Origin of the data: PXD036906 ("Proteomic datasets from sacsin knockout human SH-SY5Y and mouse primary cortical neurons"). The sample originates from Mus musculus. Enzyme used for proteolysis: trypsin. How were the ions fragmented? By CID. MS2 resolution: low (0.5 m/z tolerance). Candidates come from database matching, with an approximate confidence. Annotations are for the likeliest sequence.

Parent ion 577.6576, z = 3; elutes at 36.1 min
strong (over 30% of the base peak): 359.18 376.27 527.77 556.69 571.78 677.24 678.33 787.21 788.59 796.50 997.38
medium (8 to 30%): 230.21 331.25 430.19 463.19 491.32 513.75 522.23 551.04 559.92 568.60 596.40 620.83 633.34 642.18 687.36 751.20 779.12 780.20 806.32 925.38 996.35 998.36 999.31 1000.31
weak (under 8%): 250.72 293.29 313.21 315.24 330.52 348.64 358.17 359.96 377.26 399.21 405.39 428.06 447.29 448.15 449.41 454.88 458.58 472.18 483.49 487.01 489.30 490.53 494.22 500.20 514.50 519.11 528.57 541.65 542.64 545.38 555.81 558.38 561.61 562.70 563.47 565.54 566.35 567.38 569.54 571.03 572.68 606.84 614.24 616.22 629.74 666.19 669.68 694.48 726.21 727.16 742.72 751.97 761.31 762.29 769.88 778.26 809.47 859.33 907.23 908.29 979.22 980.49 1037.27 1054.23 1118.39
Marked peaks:
376.27 y1 +K[+229.1629]
491.32 y2 +D
677.24 y3 +W
806.32 y4 +E
1118.39 y7 +PSQ
559.92 y7²⁺
500.20 b2 +[+229.1629]-NR
925.38 b6
463.19 b6²⁺
527.77 b7²⁺ +E
620.83 b8²⁺ +W
678.33 b9²⁺ +D
359.18 y1-NH3
596.40 b3-NH3
571.78 precursor-H2O³⁺
377.26 y1 M+1
Best match: [+229.1629]-NRLPSQEWDK[+229.1629] (confident, 99%)
Modified residues: a TMT 6/10/11-plex tag on the N-terminus and a TMT 6/10/11-plex tag on K10 | Chemical formula: C71[13C]8H125N19[15N]2O22 | Monoisotopic mass: 1729.9517 Da | Precursor mass error: -0.4 ppm | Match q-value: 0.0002 | From protein: Alpha-1,3/1,6-mannosyltransferase ALG2 (Alg2, Q9DBE8) | Protein positions: 252-261